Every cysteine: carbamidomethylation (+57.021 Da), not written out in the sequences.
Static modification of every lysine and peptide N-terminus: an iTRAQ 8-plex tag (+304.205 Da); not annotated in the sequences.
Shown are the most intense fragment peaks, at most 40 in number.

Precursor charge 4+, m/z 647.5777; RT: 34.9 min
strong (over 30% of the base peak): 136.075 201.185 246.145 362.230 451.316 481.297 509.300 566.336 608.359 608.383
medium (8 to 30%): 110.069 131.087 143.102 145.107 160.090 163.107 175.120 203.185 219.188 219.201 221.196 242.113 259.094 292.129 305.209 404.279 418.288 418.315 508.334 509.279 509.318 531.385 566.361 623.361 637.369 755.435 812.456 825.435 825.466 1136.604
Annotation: y1 +K at 451.316 | y2 +D at 566.336 | y3 +A at 637.369 | y5 +GM at 825.435 | b1 +G at 362.230 | b2 +F at 509.300 | b3 +V at 608.359 | b4 +F at 755.435 | b5 +G at 812.456 | a2 at 481.297 | immonium Y at 136.075 | cleaved tag at 305.209
Assignment: GFVFGTATSAYQVEGMADK
Conf.: fairly high, 90%
Other contenders: none
Theoretical neutral mass: 2586.3249 Da | Precursor error: -16.7 ppm | Intensity explained: 38% | Bonds covered: 9 of 18 | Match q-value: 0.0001 | Species: Arachis hypogaea | Residues the ladder does not order: T6-E14, G15-M16

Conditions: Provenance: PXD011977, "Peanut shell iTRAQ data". Organism(s): Arachis hypogaea. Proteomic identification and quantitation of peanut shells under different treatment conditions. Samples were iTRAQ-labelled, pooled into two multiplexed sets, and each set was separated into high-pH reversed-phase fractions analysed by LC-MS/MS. Experimental condition: run type: fraction series; material: shell; extract: high-pH reversed-phase peptide fraction; itraq channels: mixed treatment conditions. Enzyme used for proteolysis: trypsin. Measured on TripleTOF 5600.